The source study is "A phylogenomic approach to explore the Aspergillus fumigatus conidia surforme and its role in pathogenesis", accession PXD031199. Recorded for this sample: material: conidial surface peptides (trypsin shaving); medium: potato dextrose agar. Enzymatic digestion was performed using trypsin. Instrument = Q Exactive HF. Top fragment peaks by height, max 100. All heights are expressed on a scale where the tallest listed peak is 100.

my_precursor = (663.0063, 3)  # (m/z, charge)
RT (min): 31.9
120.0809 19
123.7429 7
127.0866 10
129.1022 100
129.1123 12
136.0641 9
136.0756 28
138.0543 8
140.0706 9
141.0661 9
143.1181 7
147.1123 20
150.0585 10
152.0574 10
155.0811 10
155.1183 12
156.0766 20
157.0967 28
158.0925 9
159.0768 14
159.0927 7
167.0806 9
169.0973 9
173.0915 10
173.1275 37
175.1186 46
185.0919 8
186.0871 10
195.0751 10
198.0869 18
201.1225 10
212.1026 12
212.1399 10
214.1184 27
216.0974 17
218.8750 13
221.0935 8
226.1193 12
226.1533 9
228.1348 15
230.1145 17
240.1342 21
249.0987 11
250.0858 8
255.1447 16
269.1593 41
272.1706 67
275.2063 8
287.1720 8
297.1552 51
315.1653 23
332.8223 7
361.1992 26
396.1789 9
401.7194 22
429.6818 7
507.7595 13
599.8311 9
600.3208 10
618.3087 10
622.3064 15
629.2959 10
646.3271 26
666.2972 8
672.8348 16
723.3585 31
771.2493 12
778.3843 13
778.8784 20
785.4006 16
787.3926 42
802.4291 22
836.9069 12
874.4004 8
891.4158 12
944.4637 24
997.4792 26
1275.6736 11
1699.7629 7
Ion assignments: y1 175.1186, y2 272.1706, y5 646.3271, y6 802.4291, y6++ 401.7194, y8++ 507.7595, y10++ 622.3064, y11++ 672.8348, y12++ 723.3585, y13++ 787.3926, y17++ 944.4637, b2 157.0967, b3 214.1184, b4 315.1653, y1-NH3 158.0925, y2-NH3 255.1447, y5-NH3 629.2959, y6-NH3 785.4006, y8-NH3 997.4792, y13-H2O++ 778.3843, y13-NH3++ 778.8784, b4-H2O 297.1552, a2 129.1022, a4 287.1720, int GT-H2O 141.0661, int GT 159.0768, int TV-CO 173.1275, int GGT-H2O 198.0869, int TV 201.1225, int PN 212.1026, int GGT 216.0974, int QP 226.1193, int VQ 228.1348, int QT 230.1145, imm(R) 129.1123, imm(Y) 136.0756
Matches:
  VGGTVQTTTQPDRPNYPR, 99%
Formula: C84H135N27O29
Precursor mass error: +2.6 ppm
Bonds covered: 13 of 17
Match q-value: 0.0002
Protein: LsmAD domain-containing protein (ALT_8276, A0AAN6BKY0)
Protein positions: 461-478
Order taken from the database: T9-Q10, P11-D12, P14-Y16